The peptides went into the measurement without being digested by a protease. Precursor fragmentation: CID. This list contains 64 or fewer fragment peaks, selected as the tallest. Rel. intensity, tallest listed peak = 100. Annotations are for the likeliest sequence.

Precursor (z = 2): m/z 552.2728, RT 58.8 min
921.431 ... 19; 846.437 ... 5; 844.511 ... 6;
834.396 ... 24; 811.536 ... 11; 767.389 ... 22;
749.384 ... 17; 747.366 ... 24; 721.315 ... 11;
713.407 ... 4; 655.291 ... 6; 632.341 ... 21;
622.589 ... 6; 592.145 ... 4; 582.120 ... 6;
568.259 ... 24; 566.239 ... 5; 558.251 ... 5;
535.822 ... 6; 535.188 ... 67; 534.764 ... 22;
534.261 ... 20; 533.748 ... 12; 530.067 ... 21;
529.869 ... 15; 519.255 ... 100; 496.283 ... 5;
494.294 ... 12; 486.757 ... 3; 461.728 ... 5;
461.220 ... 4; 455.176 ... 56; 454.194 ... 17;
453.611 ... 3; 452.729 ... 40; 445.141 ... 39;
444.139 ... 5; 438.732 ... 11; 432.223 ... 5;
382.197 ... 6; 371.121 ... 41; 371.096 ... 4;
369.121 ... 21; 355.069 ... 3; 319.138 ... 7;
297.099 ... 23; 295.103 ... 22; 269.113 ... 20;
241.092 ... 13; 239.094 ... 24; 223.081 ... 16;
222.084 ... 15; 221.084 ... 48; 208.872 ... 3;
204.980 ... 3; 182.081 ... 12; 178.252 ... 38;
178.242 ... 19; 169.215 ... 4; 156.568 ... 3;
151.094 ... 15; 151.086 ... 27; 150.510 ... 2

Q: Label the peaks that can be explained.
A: 182.08 [y1] | 382.20 [y3] | 519.26 [y4] | 632.34 [y5] | 747.37 [y6] | 454.19 [b4-H2O] | 455.18 [b4-NH3] | 568.26 [b5-NH3] | 452.73 [b8-H2O 2+]

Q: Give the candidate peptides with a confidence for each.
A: NEIDIHSIY
Confidence: 0.90
Also possible: none

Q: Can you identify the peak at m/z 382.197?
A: m/z 382.197 is assigned as y3, that is, the last 3 residues (SIY), charge 1+.

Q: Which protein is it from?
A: Ferroxidase HEPHL1 (HEPHL1, Q6MZM0), residues 299 to 307.

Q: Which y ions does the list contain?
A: y1, y3, y4, y5 and y6.

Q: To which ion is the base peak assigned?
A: The peak at m/z 519.255 comes from y4, that is, the last 4 residues (HSIY), charge 1+.